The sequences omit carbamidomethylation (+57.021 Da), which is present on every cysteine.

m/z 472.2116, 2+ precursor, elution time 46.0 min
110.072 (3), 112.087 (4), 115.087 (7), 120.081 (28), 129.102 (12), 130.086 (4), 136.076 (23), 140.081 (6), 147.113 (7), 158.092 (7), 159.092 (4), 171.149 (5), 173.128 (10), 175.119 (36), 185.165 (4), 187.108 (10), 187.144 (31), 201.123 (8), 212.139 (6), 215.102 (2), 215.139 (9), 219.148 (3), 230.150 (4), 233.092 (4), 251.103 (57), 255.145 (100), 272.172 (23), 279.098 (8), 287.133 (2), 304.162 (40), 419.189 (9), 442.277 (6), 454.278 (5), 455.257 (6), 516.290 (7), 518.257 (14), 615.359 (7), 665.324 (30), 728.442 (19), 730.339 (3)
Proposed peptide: DYFVDER, probability 99%
Modified residues: none | Formula: C42H58N10O15 | Theoretical neutral mass: 942.4083 Da | Intensity explained: 47% | Backbone bonds with an ion: 5 of 6 | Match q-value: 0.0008 | Order not fixed by the main ion series: D1-Y2
Ion assignments:
a2: 251.103
y2: 304.162
y1: 175.119
y5: 665.324
imm F: 120.081
imm Y: 136.076
y4: 518.257
int. VD-CO: 187.108
y3: 419.189
b2: 279.098
y1-NH3: 158.092
imm R-NH3: 112.087
y2-NH3: 287.133
int. VD: 215.102

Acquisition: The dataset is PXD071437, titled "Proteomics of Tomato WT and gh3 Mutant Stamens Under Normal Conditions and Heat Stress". The sample under study is from Solanum lycopersicum. Conditions of this sample: strain: Micro-Tom; material: stamens from 10 mm floral buds. Protease used: trypsin. Instrument: Q Exactive.